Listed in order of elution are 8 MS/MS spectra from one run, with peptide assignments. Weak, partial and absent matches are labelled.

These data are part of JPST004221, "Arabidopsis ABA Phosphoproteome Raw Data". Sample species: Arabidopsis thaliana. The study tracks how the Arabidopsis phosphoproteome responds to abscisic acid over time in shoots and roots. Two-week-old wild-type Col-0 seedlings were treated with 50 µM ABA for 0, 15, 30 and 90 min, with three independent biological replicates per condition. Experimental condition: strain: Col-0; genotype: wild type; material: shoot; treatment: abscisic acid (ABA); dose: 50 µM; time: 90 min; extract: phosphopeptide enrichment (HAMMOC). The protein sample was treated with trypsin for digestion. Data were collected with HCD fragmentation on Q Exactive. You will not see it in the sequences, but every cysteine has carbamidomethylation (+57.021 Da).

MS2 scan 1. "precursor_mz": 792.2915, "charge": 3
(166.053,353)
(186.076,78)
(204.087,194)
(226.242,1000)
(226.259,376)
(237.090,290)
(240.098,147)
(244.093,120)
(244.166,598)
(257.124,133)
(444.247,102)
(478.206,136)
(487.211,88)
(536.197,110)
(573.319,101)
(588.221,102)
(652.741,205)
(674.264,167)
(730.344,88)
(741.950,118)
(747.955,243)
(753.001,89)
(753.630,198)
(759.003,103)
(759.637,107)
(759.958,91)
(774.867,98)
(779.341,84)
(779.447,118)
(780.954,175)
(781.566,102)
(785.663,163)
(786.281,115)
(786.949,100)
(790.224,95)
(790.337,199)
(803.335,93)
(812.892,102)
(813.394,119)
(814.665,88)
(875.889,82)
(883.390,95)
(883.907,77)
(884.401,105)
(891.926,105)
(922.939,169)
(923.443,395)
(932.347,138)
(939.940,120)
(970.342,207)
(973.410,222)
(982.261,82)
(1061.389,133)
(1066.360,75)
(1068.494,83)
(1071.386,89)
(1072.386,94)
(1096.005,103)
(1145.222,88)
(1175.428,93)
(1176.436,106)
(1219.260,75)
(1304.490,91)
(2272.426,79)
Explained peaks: 244.17 = y2, 444.25 = y4, 487.21 = y9-H3PO4^2, 536.20 = y9^2, 588.22 = b10^2, 652.74 = b11^2, 674.26 = b6, 759.64 = p-H3PO4^3, 786.28 = p-H2O^3, 803.34 = y7, 932.35 = b8, 970.34 = y8, 973.41 = y9-H3PO4, 1061.39 = b9, 1066.36 = b18^2, 1071.39 = y9, 1072.39 = y9 iso1, 1175.43 = b10, 1176.44 = b10 iso1, 1304.49 = b11
Top hit: ADKDEDEEENETS(ph)DDEAEPK
How sure: very likely, 90%
Precursor mass error: +1.4 ppm; Order not fixed by the main ion series: A1-D6, D14-E16, A17-E18, P19-K20

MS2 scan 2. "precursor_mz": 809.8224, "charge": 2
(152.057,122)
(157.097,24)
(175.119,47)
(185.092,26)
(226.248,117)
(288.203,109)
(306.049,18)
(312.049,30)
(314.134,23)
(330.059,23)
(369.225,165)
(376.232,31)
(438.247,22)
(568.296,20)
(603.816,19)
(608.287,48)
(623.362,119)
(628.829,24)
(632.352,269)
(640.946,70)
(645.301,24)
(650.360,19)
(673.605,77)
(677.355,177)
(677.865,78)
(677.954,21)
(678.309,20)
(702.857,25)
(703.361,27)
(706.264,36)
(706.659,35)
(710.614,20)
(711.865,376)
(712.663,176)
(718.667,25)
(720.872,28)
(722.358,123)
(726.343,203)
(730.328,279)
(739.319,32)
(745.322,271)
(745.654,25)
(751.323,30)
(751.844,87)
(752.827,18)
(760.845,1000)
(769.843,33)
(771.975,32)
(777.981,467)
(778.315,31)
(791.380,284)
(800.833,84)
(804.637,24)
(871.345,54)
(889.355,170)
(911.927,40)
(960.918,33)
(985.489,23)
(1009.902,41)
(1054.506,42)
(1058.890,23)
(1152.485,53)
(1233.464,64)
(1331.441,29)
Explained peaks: 175.12 = y1, 288.20 = y2, 760.85 = p-H3PO4^2, 778.32 = y6-NH3, 1233.46 = b11-H3PO4, 1331.44 = b11
Top hit: RAQS(ph)DEGCTMDLR
How sure: toss-up, 45%
Lower-ranked matches: RAQSDEGCT(ph)MDLR, long shot, 15%

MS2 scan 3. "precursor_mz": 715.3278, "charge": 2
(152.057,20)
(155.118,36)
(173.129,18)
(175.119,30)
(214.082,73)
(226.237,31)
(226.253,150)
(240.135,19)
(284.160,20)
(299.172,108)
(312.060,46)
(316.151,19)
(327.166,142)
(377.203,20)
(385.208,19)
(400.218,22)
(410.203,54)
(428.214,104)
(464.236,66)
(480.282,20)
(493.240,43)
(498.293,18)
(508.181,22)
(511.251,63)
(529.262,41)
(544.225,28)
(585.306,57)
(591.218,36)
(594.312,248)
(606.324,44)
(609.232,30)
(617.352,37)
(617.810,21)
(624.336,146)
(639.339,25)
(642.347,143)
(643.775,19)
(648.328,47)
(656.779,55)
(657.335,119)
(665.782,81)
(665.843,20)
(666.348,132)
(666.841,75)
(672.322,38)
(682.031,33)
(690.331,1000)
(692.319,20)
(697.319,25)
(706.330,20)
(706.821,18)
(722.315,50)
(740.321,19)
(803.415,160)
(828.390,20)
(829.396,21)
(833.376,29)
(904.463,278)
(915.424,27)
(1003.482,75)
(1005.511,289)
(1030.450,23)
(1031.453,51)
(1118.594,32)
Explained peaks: 214.08 = b3-H3PO4, 312.06 = b3, 327.17 = b4-H3PO4, 377.20 = y3, 428.21 = b5-H3PO4, 464.24 = y4, 508.18 = b5-H2O, 529.26 = b6-H3PO4, 544.23 = internal PESTE, 594.31 = y11-H3PO4^2, 609.23 = b6-H2O, 642.35 = b7-H3PO4, 672.32 = y6-H2O, 690.33 = y6, 722.32 = b7-H2O, 740.32 = b7, 803.42 = y7, 904.46 = y8, 1005.51 = y9, 1118.59 = y10
Top hit: SGS(ph)LTTIPESTEK
How sure: very likely, 90%
Lower-ranked matches: S(ph)GSLTTIPESTEK, long shot, 10%
Precursor mass error: +1.8 ppm; Order not fixed by the main ion series: S1-S3, P8-E9, T11-K13

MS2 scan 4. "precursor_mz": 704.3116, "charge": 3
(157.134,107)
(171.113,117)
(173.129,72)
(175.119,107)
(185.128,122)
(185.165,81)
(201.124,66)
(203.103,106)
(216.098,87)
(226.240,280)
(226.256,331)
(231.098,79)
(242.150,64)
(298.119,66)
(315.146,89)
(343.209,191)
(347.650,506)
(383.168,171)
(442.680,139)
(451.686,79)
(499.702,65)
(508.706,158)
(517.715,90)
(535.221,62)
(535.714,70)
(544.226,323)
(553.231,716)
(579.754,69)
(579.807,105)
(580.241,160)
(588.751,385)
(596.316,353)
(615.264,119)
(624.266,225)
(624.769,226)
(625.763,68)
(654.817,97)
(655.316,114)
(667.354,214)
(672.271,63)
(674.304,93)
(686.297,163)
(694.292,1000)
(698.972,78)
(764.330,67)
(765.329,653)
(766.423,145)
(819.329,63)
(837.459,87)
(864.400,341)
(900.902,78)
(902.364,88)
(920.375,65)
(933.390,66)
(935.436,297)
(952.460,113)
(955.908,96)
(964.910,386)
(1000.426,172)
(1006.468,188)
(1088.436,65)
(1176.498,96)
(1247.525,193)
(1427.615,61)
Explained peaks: 171.11 = internal AV, 175.12 = y1, 203.10 = internal TT, 216.10 = internal TN, 242.15 = internal AAV, 298.12 = b2-NH3, 315.15 = b2, 343.21 = y3, 347.65 = y6^2, 383.17 = y7^2, 596.32 = y6-H3PO4, 667.35 = y7-H3PO4, 694.29 = y6, 765.33 = y7, 766.42 = y8-H3PO4, 819.33 = b8, 837.46 = y9-H3PO4, 864.40 = y8, 902.36 = b9-H2O, 920.38 = b9, 935.44 = y9, 1006.47 = y10, 1088.44 = b11-NH3, 1176.50 = b12, 1247.53 = b13
Top hit: QWSGDSGTTNAAAVAPSS(ph)PAR
How sure: very likely, 85%
Lower-ranked matches: QWSGDSGTTNAAAVAPS(ph)SPAR, long shot, 15%
Precursor mass error: +0.6 ppm; Order not fixed by the main ion series: Q1-W2, S3-T8, N10-A11, P16-S18, P19-A20

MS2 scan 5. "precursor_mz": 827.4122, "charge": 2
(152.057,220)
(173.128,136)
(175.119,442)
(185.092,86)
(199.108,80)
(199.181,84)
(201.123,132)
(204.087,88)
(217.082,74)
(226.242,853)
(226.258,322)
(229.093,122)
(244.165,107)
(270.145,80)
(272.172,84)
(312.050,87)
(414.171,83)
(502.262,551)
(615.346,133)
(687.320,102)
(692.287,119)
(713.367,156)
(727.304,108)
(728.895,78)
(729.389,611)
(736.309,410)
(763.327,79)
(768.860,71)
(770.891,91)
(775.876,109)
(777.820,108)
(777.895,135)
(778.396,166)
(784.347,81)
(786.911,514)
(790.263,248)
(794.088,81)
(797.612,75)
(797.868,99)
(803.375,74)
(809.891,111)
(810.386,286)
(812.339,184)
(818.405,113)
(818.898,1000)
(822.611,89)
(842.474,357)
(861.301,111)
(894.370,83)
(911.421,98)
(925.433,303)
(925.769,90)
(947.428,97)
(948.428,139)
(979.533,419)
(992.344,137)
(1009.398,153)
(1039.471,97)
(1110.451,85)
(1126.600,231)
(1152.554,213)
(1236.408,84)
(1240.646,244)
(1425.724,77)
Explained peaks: 175.12 = y1, 199.11 = internal PT, 229.09 = b2, 414.17 = b4, 502.26 = y4, 615.35 = y5, 713.37 = y12^2, 729.39 = y6, 784.35 = a7, 812.34 = b7, 818.41 = p-H2O^2, 818.90 = p-NH3^2, 842.47 = y7, 925.43 = b8, 979.53 = y8, 1039.47 = b9, 1126.60 = y9, 1152.55 = b10, 1240.65 = y10, 1425.72 = y12
Top hit: NNGQNFHINLPTER
How sure: near certain, 99%
Precursor mass error: +4.8 ppm; Order not fixed by the main ion series: G3-Q4, P11-E13

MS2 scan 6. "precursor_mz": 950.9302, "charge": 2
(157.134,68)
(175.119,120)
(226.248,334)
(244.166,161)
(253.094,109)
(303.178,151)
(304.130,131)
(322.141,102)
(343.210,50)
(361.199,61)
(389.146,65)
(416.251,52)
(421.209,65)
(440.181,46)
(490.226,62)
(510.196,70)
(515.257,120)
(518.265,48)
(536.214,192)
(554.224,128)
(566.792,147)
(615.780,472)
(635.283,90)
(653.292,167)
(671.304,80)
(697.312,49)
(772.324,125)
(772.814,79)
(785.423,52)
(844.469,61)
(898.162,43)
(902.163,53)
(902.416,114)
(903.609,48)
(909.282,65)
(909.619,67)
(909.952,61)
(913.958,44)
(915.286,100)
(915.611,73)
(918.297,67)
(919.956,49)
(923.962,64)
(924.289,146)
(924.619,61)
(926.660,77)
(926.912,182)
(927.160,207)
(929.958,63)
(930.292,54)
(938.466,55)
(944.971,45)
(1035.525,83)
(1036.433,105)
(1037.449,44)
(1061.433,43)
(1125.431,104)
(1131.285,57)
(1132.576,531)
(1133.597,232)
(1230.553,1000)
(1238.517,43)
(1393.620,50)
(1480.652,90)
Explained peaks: 175.12 = y1, 303.18 = y2, 304.13 = b3-H2O, 322.14 = b3, 421.21 = b4, 490.23 = b5-H2O, 515.26 = y4, 518.27 = y10-H3PO4^2, 566.79 = y11-H3PO4^2, 615.78 = y11^2, 653.29 = b6-H2O, 671.30 = b6, 697.31 = y12^2, 938.47 = y9-H3PO4, 1035.53 = y10-H3PO4, 1132.58 = y11-H3PO4, 1230.55 = y11, 1393.62 = y12, 1480.65 = y13
Top hit: SSFVSYPPPGSIS(ph)PDQR
How sure: very likely, 85%
Lower-ranked matches: SSFVSYPPPGS(ph)ISPDQR, long shot, 15%
Precursor mass error: +2.9 ppm; Order not fixed by the main ion series: S1-F3, P7-S13, P14-D15

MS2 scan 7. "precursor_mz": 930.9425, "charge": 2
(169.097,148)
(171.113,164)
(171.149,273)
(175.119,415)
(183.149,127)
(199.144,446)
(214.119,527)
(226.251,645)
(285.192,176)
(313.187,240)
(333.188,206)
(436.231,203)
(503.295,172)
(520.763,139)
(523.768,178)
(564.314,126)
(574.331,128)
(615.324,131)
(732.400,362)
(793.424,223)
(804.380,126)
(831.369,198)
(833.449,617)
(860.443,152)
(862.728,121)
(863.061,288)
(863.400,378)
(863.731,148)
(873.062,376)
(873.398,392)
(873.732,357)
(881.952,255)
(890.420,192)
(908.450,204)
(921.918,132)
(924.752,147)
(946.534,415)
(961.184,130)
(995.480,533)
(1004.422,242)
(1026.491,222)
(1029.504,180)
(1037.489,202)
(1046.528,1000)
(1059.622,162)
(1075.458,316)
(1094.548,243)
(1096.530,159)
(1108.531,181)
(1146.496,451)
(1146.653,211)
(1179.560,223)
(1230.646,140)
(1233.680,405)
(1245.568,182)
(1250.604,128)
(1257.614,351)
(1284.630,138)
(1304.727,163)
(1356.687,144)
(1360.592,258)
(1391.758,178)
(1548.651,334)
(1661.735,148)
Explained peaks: 175.12 = y1, 313.19 = internal AAGI, 333.19 = y3, 503.30 = y5, 574.33 = y6, 732.40 = y8, 833.45 = y9, 881.95 = p-H3PO4^2, 946.53 = y10, 1059.62 = y11, 1146.65 = y12, 1233.68 = y13, 1304.73 = y14, 1391.76 = y15
Top hit: S(ph)NSTSASSLITSAAGIASR
How sure: likely, 80%
Lower-ranked matches: SNS(ph)TSASSLITSAAGIASR, long shot, 15%; SNST(ph)SASSLITSAAGIASR, long shot, 5%

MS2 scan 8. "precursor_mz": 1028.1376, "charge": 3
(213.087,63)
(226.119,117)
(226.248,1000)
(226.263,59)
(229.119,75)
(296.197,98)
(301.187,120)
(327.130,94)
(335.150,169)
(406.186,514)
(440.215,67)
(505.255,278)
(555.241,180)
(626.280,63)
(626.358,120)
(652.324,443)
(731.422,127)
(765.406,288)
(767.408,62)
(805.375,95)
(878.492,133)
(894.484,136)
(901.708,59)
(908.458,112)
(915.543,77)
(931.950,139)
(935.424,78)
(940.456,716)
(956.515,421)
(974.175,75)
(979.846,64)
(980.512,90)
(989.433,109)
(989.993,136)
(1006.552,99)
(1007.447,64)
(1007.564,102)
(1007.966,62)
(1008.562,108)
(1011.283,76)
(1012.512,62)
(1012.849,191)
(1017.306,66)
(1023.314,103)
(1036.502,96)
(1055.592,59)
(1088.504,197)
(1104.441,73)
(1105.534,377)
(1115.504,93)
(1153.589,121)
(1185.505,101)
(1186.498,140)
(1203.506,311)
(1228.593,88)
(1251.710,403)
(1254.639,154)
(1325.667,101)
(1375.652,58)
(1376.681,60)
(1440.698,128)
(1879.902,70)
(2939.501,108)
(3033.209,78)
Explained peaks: 213.09 = internal PD, 226.12 = internal PQ, 229.12 = internal LD, 327.13 = internal PDN, 335.15 = y2, 406.19 = y3, 440.22 = internal PDNL, 505.26 = y4, 555.24 = internal PDNLD, 626.28 = internal PDNLDA, 652.32 = y5, 765.41 = y6, 878.49 = y7, 908.46 = y16-CH4SO^2, 931.95 = y16-NH3^2, 935.42 = b10-H3PO4, 940.46 = y16^2, 989.99 = y17^2, 1006.55 = y8, 1007.56 = y8 iso1, 1008.56 = y8 iso2, 1104.44 = b11, 1105.53 = b12-H3PO4, 1153.59 = y9, 1185.51 = b12-H2O, 1186.50 = b12-H2O iso1, 1203.51 = b12, 1254.64 = y10, 1325.67 = y11, 1440.70 = y12, 1879.90 = y16
Top hit: S(ph)PDGSNGPQLAVPDNLDATM(ox)QLLFVACR
How sure: very likely, 90%
Lower-ranked matches: SPDGS(ph)NGPQLAVPDNLDATM(ox)QLLFVACR, long shot, 10%
Precursor mass error: -0.9 ppm; Order not fixed by the main ion series: S1-A11, P13-L16, C27-R28